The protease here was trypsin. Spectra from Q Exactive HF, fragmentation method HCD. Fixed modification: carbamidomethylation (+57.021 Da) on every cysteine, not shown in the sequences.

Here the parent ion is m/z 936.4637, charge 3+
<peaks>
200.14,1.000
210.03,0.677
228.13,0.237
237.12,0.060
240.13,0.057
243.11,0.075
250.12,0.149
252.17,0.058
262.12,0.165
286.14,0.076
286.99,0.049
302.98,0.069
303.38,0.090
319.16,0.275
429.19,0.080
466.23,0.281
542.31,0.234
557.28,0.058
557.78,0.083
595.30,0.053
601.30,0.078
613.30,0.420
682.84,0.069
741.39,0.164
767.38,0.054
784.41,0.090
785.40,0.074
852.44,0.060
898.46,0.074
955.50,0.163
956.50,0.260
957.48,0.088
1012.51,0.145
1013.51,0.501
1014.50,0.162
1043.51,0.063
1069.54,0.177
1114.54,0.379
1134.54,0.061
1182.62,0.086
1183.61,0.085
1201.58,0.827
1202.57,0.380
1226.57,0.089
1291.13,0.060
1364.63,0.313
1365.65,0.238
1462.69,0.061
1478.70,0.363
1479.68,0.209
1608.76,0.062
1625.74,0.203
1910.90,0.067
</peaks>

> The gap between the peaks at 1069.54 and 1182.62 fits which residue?
Gap: 113.08 | Match: leucine or isoleucine (L/I) | Residue mass: 113.08

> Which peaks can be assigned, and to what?
200.14: a2, 1201.58: y11, 1013.51: y9, 613.30: y5, 1114.54: y10, 1478.70: y13, 1364.63: y12, 466.23: y4, 319.16: y3, 956.50: y8, 228.13: b2, 542.31: b4, 1625.74: y14, 1069.54: b9, 262.12: int. FN, 741.39: y6, 1012.51: b8, 784.41: b6, 1226.57: y21^2, 1182.62: b10, 557.78: y10^2, 429.19: int. WNQ, 601.30: y11^2, 286.14: int. IN[+0.9840]G, 243.11: int. NQ, 898.46: y23^3, 682.84: y12^2, 1910.90: y17, 1608.76: y14-17, 852.44: y7-17, 557.28: int. KWNQ, 767.38: b6-17

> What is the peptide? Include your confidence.
NIKWNQIN[+0.9840]GLFNYSTGSQKFFGDK [0.95]